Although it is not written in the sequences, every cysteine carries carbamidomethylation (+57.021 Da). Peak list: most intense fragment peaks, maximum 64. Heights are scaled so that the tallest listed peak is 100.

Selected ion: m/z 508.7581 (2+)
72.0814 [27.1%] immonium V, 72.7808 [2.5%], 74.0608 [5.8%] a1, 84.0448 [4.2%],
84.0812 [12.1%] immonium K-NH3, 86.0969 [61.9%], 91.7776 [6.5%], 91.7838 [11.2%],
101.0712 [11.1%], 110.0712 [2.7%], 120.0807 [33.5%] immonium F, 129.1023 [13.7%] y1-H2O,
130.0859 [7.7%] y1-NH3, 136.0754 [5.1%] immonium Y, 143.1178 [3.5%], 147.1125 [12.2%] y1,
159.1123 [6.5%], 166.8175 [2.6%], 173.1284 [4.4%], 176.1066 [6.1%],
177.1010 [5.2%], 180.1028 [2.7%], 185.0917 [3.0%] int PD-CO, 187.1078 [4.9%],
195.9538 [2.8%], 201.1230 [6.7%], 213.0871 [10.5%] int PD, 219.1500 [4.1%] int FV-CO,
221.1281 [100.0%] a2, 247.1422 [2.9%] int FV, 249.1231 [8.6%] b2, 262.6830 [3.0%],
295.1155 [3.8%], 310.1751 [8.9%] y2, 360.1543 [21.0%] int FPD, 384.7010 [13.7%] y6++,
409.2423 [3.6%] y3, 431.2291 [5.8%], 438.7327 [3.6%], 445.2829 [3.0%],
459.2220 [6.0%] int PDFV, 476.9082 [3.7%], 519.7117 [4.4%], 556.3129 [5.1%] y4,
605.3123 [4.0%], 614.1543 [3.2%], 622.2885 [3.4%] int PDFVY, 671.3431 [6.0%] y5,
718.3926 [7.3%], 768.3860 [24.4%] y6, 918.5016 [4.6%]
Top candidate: TFPDFVYK [0.99]
Formula: C51H69N9O13; Theoretical neutral mass: 1015.5015 Da; Bonds covered: 6 of 7; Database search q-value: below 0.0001; Residues whose order the peaks leave open: T1-F2

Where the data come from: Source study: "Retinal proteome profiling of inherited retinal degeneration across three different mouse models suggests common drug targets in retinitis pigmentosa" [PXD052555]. Sample source (organism): Mus musculus. Recorded for this sample: material: retina; genotype: Pde6b rd10 homozygous; health: retinitis pigmentosa model; time: postnatal day 38; setting: dark rearing to postnatal day 28, then cyclic light rearing for 9 days; sex: male. Proteolysis was carried out with trypsin. These are HCD spectra acquired on Q Exactive.